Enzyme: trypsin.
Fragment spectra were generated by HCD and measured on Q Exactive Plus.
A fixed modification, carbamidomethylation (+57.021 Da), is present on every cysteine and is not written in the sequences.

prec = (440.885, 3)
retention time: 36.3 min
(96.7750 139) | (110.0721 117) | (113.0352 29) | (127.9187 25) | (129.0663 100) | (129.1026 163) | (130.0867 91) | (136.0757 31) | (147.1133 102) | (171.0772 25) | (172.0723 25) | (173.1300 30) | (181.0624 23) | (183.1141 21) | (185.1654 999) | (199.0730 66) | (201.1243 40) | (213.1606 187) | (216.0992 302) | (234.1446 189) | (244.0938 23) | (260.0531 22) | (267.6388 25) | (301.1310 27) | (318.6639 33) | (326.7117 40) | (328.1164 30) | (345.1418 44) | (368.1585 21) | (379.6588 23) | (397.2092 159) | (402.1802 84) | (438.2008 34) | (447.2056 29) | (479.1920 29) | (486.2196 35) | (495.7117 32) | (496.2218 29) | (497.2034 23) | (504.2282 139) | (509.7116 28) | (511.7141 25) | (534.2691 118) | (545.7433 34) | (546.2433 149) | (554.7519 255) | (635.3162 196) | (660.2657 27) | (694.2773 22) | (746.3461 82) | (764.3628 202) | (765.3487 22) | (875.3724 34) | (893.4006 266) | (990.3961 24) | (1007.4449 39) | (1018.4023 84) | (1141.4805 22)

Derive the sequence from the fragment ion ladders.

Precursor m/z 440.885 at 3+ works out to 1319.633 Da neutral mass.

y series, reading in from the C-terminus, initial value water plus a proton (19.018):
y1 147.1133: +128.0955 = K
y2 234.1446: +87.0313 = S
y3 397.2092: +163.0646 = Y
y4 534.2691: +137.0599 = H
y5 635.3162: +101.0471 = T
y6 764.3628: +129.0466 = E
y7 893.4006: +129.0378 = E
y8 1007.4449: +114.0443 = N
Taking the last y ion from MH+ leaves 313.20 = an unresolved gap

What the steps support is [gap 313.20]NEETHYSK; they leave the rest open.

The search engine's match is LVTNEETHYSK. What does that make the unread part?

313.20: LVT, 313.200 by calculation
The whole peptide comes to 1319.636 Da, against 1319.633 measured.

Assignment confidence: secure, 99%
Identified fragments: {"y1": 147.1133, "y2": 234.1446, "y3": 397.2092, "y4": 534.2691, "y4^2+": 267.6388, "y5": 635.3162, "y6": 764.3628, "y7": 893.4006, "y7^2+": 447.2056, "y8": 1007.4449, "y8^2+": 504.2282, "y9^2+": 554.7519, "b2": 213.1606, "y1-H2O": 129.1026, "y1-NH3": 130.0867, "y6-H2O": 746.3461, "y7-H2O^2+": 438.2008, "y8-NH3^2+": 495.7117, "y9-H2O^2+": 545.7433, "y9-NH3^2+": 546.2433, "a2": 185.1654, "internal VT-CO": 173.1300, "internal VT-H2O": 183.1141, "internal VT": 201.1243, "internal TN": 216.0992, "internal NE": 244.0938, "internal HY": 301.1310, "internal TNE": 345.1418, "internal ETH": 368.1585, "internal THY": 402.1802, "internal EETH": 497.2034, "imm. H": 110.0721, "imm. Y": 136.0757}